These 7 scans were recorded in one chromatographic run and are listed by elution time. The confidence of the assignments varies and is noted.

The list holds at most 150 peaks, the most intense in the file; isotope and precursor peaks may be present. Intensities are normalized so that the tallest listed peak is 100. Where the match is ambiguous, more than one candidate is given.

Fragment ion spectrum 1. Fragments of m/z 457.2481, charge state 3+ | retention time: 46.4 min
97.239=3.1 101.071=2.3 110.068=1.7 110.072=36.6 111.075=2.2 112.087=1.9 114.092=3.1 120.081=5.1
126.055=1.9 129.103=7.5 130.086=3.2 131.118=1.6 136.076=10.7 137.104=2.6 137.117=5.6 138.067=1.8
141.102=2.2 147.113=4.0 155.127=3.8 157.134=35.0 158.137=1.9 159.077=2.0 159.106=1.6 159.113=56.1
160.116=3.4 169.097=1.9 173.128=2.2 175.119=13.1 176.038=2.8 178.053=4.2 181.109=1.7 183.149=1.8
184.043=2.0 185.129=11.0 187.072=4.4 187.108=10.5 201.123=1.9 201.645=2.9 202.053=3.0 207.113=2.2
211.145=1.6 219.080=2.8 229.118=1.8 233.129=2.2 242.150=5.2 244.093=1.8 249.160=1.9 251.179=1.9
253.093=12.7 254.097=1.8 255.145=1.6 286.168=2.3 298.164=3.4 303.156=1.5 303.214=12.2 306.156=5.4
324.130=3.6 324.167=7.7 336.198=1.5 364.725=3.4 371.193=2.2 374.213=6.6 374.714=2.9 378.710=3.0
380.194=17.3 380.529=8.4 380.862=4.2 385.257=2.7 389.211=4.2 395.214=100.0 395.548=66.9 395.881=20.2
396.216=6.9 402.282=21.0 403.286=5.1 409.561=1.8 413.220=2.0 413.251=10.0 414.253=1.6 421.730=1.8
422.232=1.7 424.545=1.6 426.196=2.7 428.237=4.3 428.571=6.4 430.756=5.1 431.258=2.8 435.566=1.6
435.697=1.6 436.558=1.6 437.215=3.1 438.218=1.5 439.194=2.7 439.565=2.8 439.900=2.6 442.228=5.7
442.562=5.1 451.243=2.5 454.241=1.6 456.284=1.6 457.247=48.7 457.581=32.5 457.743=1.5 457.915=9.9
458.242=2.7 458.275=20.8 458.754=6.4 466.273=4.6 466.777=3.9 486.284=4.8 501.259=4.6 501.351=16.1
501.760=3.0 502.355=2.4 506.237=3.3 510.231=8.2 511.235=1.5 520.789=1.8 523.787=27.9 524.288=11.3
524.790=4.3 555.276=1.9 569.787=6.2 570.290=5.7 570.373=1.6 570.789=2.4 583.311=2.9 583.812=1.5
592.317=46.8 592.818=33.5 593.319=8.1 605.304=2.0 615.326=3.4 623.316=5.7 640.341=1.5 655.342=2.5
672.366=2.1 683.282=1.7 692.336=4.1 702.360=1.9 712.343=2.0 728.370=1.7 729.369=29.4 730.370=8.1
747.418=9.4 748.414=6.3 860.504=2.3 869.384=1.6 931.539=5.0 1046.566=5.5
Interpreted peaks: y1 at 185.129; y5 at 747.418; y5++ at 374.213; y6 at 860.504; y6++ at 430.756; y7 at 931.539; y7++ at 466.273; y8 at 1046.566; y8++ at 523.787; y9++ at 592.317; y9+++ at 395.214; y10+++ at 428.237; b2 at 187.108; b3 at 324.167; b4 at 439.194; b5 at 510.231; b6 at 623.316; b7++ at 426.196; y9-H2O++ at 583.311; b2-H2O at 169.097; b3-H2O at 306.156; b6-H2O at 605.304; b6-H2O++ at 303.156; a2 at 159.113; prec-H2O+++ at 451.243; prec+++ at 457.247; int HDA at 324.130; imm. H at 110.072; imm. H 13C at 111.075; a2 13C at 160.116; y5++ 13C at 374.714; y9+++ 13C at 395.548; y9+++ 13C2 at 395.881; y9+++ 13C3 at 396.216; y10+++ 13C at 428.571; y6++ 13C at 431.258; prec+++ 13C at 457.581; prec+++ 13C2 at 457.915; y7++ 13C at 466.777; b5 13C at 511.235; y8++ 13C at 524.288; y8++ 13C2 at 524.790; y9-H2O++ 13C at 583.812; y9++ 13C at 592.818; y9++ 13C2 at 593.319
Call: SVHDALC(nem)VVK(+8)R(+10) (90%)
Monoisotopic mass: 1368.7303 Da
From protein: T-complex protein 1 subunit alpha (CCT1, P12613)
Stretches of unproven order: V8-K10

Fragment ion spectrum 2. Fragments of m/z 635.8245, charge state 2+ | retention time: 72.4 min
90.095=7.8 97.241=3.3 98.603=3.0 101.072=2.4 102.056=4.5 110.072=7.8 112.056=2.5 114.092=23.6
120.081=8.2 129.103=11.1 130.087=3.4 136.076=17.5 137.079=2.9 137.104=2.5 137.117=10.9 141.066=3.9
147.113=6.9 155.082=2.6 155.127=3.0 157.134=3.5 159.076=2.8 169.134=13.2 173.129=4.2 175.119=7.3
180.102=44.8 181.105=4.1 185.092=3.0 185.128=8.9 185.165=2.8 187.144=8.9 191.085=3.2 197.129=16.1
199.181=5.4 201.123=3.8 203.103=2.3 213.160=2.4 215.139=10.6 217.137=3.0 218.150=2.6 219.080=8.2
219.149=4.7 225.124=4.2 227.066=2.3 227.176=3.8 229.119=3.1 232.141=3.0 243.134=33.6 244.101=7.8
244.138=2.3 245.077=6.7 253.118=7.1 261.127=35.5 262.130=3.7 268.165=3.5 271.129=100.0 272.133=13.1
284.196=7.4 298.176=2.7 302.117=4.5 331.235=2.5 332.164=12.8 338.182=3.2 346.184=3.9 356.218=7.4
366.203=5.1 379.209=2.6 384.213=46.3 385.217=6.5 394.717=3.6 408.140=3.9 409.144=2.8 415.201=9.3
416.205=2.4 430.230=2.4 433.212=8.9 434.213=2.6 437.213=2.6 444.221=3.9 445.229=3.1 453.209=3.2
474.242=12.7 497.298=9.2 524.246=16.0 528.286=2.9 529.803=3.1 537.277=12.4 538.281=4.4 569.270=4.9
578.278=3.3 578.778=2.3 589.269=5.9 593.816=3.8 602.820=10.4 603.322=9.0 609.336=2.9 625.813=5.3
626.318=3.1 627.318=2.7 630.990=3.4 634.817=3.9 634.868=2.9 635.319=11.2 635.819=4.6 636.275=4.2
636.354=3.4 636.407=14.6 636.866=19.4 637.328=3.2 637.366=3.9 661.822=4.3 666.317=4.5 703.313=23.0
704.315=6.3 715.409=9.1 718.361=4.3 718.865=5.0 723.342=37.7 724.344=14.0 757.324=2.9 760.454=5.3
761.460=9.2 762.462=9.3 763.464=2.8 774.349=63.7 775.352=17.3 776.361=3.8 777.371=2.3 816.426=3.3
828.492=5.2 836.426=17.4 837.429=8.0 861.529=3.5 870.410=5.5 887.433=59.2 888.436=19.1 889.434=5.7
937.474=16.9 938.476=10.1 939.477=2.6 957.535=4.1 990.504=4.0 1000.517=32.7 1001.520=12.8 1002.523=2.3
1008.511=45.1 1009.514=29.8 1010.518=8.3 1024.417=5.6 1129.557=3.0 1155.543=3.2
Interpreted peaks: y1 at 175.119; y2 at 232.141; y3 at 379.209; y5 at 537.277; y6 at 666.317; y7 at 723.342; y8 at 836.426; y9 at 937.474; y10 at 1008.511; y11 at 1155.543; y11++ at 578.278; b2 at 261.127; b3 at 332.164; b4 at 433.212; y10-H2O at 990.504; y11-H2O++ at 569.270; b2-CH4SO at 197.129; b3-CH4SO at 268.165; b4-H2O at 415.201; b5-H2O at 528.286; prec-CH4SO++ at 602.820; prec-H2O++ at 625.813; prec++ at 634.817; imm. E at 102.056; imm. F at 120.081; b2 13C at 262.130; b4-H2O 13C at 416.205; b4 13C at 434.213; y5 13C at 538.281; y11++ 13C at 578.778; prec-CH4SO++ 13C at 603.322; prec-H2O++ 13C at 626.318; prec++ 13C at 635.319; prec++ 13C2 at 635.819; y7 13C at 724.344; y8 13C at 837.429; y9 13C at 938.476; y9 13C2 at 939.477; y10 13C at 1009.514; y10 13C2 at 1010.518
Call: IM(ox)ATLGEGTFGR with an M+2 precursor (99%)
Monoisotopic mass: 1267.6231 Da
Stretches of unproven order: G8-T9

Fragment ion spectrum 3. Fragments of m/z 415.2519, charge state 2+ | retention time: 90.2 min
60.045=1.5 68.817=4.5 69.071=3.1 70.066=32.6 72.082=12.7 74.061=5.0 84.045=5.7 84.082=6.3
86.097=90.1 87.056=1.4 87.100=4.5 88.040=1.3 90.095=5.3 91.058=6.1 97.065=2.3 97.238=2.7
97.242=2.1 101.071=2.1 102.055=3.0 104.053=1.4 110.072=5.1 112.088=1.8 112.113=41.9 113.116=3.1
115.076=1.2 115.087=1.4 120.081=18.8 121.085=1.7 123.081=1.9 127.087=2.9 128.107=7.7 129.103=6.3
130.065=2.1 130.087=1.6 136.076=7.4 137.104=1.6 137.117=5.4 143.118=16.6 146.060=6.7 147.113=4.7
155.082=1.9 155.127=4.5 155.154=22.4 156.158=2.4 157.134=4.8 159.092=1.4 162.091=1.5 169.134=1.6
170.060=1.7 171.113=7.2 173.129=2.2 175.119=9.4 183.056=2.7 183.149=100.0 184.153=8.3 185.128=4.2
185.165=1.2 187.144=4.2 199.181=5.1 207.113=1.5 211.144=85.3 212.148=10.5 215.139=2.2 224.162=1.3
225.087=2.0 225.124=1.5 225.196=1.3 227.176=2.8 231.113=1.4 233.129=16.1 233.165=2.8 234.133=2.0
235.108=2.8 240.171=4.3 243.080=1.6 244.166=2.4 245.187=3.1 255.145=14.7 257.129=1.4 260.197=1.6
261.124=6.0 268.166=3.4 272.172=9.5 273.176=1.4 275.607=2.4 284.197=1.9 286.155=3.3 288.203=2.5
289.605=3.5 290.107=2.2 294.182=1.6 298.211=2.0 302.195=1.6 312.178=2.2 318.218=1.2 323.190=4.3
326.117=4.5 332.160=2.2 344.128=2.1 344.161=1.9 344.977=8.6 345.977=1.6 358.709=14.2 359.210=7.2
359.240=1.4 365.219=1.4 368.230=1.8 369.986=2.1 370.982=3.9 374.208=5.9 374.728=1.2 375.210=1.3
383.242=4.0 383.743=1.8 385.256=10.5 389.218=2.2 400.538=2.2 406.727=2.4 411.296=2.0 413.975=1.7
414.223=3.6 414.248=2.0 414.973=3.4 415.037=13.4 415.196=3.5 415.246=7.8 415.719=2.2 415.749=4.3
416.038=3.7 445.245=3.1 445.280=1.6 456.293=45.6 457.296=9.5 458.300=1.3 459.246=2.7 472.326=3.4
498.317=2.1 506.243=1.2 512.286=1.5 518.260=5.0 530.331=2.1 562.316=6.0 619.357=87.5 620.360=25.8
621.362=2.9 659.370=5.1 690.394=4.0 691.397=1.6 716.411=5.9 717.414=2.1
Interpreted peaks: y1 at 175.119; y2 at 272.172; y3 at 385.256; y4 at 456.293; y5 at 619.357; y6 at 690.394; b2 at 211.144; b3 at 374.208; b4 at 445.245; y2-NH3 at 255.145; y3-NH3 at 368.230; a1 at 112.113; a2 at 183.149; int AL-CO at 157.134; int AL at 185.128; int AY-CO at 207.113; int AY at 235.108; imm. P at 70.066; imm. L/I at 86.097; imm. R-NH3 at 112.088; imm. Y at 136.076; imm. L/I 13C at 87.100; a1 13C at 113.116; a2 13C at 184.153; b2 13C at 212.148; y2 13C at 273.176; b3 13C at 375.210; y4 13C at 457.296; y4 13C2 at 458.300; y5 13C at 620.360; y5 13C2 at 621.362; y6 13C at 691.397
Call: (+26)-IAYALPR (80%)

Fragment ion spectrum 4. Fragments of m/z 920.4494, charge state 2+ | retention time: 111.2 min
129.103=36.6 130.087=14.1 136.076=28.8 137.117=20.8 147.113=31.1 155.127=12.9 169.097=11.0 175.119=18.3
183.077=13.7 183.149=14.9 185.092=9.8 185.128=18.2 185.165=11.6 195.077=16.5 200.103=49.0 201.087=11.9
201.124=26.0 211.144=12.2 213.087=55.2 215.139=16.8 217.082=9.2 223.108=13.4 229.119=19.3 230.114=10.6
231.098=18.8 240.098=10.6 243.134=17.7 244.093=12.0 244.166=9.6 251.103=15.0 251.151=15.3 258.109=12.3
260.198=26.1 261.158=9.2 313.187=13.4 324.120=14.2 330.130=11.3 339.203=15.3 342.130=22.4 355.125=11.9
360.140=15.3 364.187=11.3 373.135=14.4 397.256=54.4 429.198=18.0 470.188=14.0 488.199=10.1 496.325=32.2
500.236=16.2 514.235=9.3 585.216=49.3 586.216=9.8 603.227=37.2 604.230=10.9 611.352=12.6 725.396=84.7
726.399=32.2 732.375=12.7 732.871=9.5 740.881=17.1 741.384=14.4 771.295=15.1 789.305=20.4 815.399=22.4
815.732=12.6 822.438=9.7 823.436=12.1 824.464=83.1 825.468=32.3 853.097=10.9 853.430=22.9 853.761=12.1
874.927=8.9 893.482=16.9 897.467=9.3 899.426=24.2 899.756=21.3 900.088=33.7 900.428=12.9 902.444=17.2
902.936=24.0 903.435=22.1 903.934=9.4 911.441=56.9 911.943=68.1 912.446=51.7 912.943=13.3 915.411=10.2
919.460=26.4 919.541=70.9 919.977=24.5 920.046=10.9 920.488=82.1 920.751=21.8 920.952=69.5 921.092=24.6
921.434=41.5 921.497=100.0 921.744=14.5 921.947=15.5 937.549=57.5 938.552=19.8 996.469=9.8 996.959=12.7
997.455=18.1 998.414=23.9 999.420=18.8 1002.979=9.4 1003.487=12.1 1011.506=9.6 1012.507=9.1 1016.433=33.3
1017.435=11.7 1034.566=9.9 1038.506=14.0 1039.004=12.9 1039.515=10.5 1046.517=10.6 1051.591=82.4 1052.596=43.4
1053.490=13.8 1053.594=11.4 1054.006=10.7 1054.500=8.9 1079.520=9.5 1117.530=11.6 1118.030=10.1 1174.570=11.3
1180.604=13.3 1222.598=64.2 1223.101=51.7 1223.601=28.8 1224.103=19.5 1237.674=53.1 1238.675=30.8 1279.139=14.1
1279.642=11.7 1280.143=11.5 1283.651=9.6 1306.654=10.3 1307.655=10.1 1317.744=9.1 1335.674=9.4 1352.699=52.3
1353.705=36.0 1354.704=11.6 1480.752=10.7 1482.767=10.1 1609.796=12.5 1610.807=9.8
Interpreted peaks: y1 at 147.113; y2 at 260.198; y3 at 397.256; y4 at 496.325; y5 at 611.352; y6 at 725.396; y7 at 824.464; y8 at 937.549; y9 at 1051.591; y10 at 1237.674; y11 at 1352.699; y12 at 1480.752; y12++ at 740.881; y13 at 1609.796; b2 at 231.098; b3 at 360.140; b4 at 488.199; b5 at 603.227; b6 at 789.305; b8 at 1016.433; y1-H2O at 129.103; y1-NH3 at 130.087; y9-NH3 at 1034.566; y11-NH3 at 1335.674; y12-NH3++ at 732.375; b2-H2O at 213.087; b3-H2O at 342.130; b4-H2O at 470.188; b5-H2O at 585.216; b6-H2O at 771.295; prec-H2O++ at 911.441; int SE at 217.082; int EQ-CO at 230.114; int EQ-H2O at 240.098; int QD at 244.093; int HL at 251.151; int EQ at 258.109; int EQD-H2O at 355.125; int EQD at 373.135; b5-H2O 13C at 586.216; b5 13C at 604.230; y6 13C at 726.399; y12-NH3++ 13C at 732.871; y12++ 13C at 741.384; y7 13C at 825.468; prec-H2O++ 13C at 911.943; prec-H2O++ 13C2 at 912.446; prec-H2O++ 13C3 at 912.943; y8 13C at 938.552; b8 13C at 1017.435; y9 13C at 1052.596; y9 13C2 at 1053.594; y10 13C at 1238.675; y11 13C at 1353.705; y11 13C2 at 1354.704; y13 13C at 1610.807
Call: (ac)-TSEQDWNLVNDVHLK (85%)
Monoisotopic mass: 1838.8799 Da
From protein: Peroxisomal multifunctional enzyme type 2 (Mfe2, Q9VXJ0)
Stretches of unproven order: T1-S2

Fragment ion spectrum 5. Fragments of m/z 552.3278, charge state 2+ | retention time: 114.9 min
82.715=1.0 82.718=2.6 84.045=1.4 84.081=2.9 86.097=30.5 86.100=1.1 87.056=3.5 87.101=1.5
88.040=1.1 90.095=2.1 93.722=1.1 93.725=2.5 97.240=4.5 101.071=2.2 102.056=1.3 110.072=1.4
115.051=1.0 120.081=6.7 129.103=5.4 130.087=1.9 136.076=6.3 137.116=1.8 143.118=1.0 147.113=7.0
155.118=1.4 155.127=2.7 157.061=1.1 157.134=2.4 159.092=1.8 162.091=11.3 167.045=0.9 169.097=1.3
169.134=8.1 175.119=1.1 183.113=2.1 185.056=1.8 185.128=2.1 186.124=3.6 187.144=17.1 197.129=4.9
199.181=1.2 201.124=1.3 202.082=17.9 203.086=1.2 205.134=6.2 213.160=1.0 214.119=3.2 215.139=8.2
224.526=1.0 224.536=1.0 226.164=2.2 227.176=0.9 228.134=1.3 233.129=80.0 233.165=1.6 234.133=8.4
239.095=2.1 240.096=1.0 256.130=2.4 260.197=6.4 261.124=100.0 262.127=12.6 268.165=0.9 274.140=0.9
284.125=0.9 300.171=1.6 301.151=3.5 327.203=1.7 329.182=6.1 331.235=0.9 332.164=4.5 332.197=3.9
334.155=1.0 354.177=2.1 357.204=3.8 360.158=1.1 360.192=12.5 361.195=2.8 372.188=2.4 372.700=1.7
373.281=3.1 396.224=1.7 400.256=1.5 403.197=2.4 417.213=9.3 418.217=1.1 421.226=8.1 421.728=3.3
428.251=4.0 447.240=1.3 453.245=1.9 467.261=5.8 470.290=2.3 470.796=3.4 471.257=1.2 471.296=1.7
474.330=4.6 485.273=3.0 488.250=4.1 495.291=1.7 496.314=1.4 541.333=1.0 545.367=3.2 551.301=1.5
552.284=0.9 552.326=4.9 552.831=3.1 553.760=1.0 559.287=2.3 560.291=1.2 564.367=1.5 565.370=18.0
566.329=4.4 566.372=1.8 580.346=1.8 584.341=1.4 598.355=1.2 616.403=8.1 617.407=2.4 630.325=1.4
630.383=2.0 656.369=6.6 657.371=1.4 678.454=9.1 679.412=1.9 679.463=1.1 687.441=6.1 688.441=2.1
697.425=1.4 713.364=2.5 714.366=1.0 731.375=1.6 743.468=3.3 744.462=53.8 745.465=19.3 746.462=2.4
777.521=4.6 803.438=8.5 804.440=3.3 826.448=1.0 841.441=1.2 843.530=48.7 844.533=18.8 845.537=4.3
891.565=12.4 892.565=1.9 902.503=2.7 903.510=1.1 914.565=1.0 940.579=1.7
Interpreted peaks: none
Call: unidentified

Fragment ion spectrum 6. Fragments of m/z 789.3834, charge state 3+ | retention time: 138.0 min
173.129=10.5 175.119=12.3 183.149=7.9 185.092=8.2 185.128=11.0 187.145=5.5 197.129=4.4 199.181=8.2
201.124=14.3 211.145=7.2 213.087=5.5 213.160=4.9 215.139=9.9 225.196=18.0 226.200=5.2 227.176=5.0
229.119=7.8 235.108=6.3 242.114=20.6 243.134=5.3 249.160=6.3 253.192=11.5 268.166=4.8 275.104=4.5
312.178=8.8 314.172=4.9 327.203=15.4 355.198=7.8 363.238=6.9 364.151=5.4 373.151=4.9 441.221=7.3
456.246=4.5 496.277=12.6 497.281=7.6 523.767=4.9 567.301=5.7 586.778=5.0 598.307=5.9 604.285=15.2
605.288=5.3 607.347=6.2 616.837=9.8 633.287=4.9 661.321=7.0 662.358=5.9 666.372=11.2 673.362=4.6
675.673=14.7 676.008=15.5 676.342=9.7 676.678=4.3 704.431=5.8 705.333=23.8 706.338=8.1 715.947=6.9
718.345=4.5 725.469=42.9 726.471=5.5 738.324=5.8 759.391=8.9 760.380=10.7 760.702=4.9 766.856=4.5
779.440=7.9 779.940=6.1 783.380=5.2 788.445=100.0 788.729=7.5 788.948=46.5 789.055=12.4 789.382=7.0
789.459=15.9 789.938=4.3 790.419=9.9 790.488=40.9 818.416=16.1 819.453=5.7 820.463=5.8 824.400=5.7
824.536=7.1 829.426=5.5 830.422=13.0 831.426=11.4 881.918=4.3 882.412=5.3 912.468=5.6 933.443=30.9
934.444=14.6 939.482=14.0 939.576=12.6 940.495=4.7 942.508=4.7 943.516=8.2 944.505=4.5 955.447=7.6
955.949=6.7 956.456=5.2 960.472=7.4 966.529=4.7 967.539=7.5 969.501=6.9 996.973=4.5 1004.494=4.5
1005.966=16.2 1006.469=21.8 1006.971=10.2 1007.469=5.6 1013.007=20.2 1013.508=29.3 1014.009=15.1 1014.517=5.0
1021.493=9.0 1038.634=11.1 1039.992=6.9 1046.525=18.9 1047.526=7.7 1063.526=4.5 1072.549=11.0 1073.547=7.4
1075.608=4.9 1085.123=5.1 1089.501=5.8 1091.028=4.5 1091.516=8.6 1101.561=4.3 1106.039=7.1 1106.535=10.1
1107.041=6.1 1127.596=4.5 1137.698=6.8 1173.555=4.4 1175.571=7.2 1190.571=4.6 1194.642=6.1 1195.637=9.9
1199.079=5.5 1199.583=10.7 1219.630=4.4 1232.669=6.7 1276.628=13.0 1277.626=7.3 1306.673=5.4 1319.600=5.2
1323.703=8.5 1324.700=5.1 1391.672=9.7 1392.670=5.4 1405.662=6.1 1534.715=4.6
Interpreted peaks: y1 at 175.119; y2 at 312.178; y3 at 441.221; y4 at 604.285; y5 at 705.333; y6 at 818.416; y7 at 933.443; y8 at 1046.525; y8++ at 523.767; y9 at 1175.571; y10 at 1276.628; y11 at 1405.662; y12 at 1534.715; y13++ at 824.400; y14++ at 881.918; y15++ at 955.447; y16++ at 1005.966; y18++ at 1091.028; b2 at 185.092; b3 at 242.114; b4 at 355.198; b5 at 456.246; b7 at 718.345; b9 at 960.472; b12 at 1319.600; y16-H2O++ at 996.973; a4 at 327.203; int PGI at 268.166; int TFD at 364.151; y4 13C at 605.288; y5 13C at 706.338; y14++ 13C at 882.412; y7 13C at 934.444; y15++ 13C at 955.949; y15++ 13C2 at 956.456; y16++ 13C at 1006.469; y16++ 13C2 at 1006.971; y16++ 13C3 at 1007.469; y8 13C at 1047.526; y10 13C at 1277.626
Call: SPGITFDIEETELDLTYEHR with an M+1 precursor (99%)
Monoisotopic mass: 2364.1121 Da
From protein: Glucose-6-phosphate 1-dehydrogenase (G6pd, P12646)
Stretches of unproven order: S1-P2

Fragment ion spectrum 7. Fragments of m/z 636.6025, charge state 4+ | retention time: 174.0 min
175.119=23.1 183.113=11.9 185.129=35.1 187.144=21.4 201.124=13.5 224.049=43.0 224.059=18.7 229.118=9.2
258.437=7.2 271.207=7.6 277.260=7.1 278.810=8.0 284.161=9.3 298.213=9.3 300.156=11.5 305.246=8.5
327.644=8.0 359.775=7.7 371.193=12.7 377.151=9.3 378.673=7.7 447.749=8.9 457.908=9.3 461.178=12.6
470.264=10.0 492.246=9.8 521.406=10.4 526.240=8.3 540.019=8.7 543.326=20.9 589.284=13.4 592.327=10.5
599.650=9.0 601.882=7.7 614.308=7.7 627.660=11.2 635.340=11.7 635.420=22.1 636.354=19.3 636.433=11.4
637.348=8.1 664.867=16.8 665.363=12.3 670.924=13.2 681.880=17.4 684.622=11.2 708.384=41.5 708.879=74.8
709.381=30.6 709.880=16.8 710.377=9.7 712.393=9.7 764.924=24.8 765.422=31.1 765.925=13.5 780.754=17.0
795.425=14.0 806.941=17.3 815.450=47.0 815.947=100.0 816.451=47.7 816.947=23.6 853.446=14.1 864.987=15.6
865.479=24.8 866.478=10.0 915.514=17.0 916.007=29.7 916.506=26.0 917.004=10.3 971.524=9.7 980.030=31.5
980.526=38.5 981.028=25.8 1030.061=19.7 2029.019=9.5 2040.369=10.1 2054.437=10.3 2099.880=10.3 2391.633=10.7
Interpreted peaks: y1 at 175.119; y9++ at 543.326; y11++ at 664.867; y12++ at 708.384; y13++ at 764.924; y14++ at 815.450; y15++ at 864.987; y16++ at 915.514; y17++ at 980.030; b2 at 185.129; b3 at 298.213; b7 at 712.393; y14-NH3++ at 806.941; y17-NH3++ at 971.524; b8-H2O at 795.425; int ALD at 300.156; int ALDA at 371.193; y11++ 13C at 665.363; y12++ 13C at 708.879; y12++ 13C2 at 709.381; y12++ 13C3 at 709.880; y13++ 13C at 765.422; y13++ 13C2 at 765.925; y14++ 13C at 815.947; y14++ 13C2 at 816.451; y14++ 13C3 at 816.947; y17++ 13C at 980.526; y17++ 13C2 at 981.028
Call: IALDAVETVTLSENGRLEVDIKR with an M+2 precursor (85%) / IALDAVETVTLSEN(deam)GRLEVDIKR with an M+1 precursor (5%)
The extra dalton could be deamidation or an isotope peak.
Monoisotopic mass: 2540.3810 Da
From protein: T-complex protein 1 subunit gamma (CCT3, P48605)
Stretches of unproven order: I1-A2, D4-V6, E13-N14, G15-K22

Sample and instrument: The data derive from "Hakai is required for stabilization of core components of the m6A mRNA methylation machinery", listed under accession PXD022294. The material is from Drosophila melanogaster. Proteolysis was carried out with trypsin. Instrument = Q Exactive Plus; fragmentation = HCD.